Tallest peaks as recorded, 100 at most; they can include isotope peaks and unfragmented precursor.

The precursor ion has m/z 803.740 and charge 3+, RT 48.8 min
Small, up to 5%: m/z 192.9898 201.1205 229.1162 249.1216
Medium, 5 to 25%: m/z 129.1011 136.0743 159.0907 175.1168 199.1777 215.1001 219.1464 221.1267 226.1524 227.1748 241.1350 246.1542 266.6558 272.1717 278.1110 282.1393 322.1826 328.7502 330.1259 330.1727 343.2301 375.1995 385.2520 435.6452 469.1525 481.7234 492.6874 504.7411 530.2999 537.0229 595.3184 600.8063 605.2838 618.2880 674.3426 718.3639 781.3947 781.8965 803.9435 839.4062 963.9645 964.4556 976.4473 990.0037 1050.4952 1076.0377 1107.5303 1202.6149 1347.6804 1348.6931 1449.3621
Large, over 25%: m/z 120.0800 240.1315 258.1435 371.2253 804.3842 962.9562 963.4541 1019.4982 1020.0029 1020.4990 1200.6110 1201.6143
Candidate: GSLIITFDVDFPKEQLTEEAR picked at isotope +1
How sure: 90%
PTMs: none | Monoisotopic mass: 2407.2271 Da | Explained intensity: 70% | Source protein: DnaJ homolog subfamily B member 11 (DNAJB11, Q9UBS4) | Position in protein: 316-336 | Taxon: Homo sapiens | Order not fixed by the main ion series: G1-L3, T6-D8, V9-D10, P12-Q15, T17-E18
Marked peaks: 120.0800 imm(F); 175.1168 y1; 199.1777 internal LI-CO; 201.1205 internal SL; 215.1001 internal DV; 221.1267 internal TF-CO; 226.1524 internal PK; 227.1748 internal LI; 240.1315 b3-H2O; 241.1350 b3-H2O+i; 246.1542 y2; 249.1216 internal TF; 258.1435 b3; 330.1259 internal DVD; 343.2301 a4; 371.2253 b4; 375.1995 y3; 600.8063 y10²⁺; 605.2838 y5; 674.3426 y11²⁺; 718.3639 y6; 781.3947 y13²⁺; 781.8965 y13²⁺+i; 962.9562 y16²⁺; 963.4541 y16²⁺+i; 1019.4982 y17²⁺; 1020.0029 y17²⁺+i; 1020.4990 y17²⁺+2i; 1076.0377 y18²⁺; 1200.6110 y10; 1201.6143 y10+i; 1202.6149 y10+2i; 1347.6804 y11; 1348.6931 y11+i

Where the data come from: The material is from Homo sapiens. The proteins had been digested by trypsin. Frag. method: HCD.